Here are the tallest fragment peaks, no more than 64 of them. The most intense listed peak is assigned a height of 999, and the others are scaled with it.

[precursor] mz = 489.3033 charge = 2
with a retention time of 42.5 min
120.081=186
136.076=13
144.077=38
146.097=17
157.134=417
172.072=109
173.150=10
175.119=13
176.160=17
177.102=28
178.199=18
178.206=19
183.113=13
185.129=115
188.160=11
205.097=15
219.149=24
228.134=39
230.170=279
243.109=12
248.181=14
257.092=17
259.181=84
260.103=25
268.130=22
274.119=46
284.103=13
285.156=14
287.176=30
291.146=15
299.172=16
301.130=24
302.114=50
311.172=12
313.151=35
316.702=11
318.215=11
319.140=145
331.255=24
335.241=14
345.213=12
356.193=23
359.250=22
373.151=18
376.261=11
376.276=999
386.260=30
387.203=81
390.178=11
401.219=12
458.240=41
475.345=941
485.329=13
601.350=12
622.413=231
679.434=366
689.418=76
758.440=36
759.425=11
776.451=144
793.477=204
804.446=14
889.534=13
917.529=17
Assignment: ALNGFVK(tmt)
Assignment confidence: very likely, 95%
Modifications: a TMT 6/10/11-plex tag on K7
Elemental formula: C43[13C]4H77N10[15N]O11
Calculated mass: 976.5909 Da
Share of listed intensity explained: 81%
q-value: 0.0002
From protein: Alpha-aminoadipic semialdehyde synthase, mitochondrial (Aass, Q99K67)
Organism: Mus musculus
Observed mass: 976.592 Da
Order taken from the database: A1-L2
Peak annotations: 376.276 [y_1], 475.345 [y_2], 622.413 [y_3], 679.434 [y_4], 793.477 [y_5], 185.129 [b_2], 299.172 [b_3], 356.193 [b_4], 359.250 [y_1-NH3], 776.451 [y_5-NH3], 889.534 [y_6-NH3], 157.134 [a_2], 144.077 [int(NG-CO)], 172.072 [int(NG)], 177.102 [int(GF-CO)], 205.097 [int(GF)], 228.134 [int(LN)], 285.156 [int(LNG)], 319.140 [int(NGF)], 120.081 [immonium F], 230.170 [tag ion]

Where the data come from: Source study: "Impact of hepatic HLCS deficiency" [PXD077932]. Sample from Mus musculus. Recorded for this sample: run type: fraction series; material: liver; genotype: Hlcs floxed; time: 24 h fasted; tmt mix: eGFP-injected control and iCre-injected Hlcs liver knockout; fraction: 3. The sample was digested using trypsin. Acquisition: HCD on Orbitrap Fusion Lumos.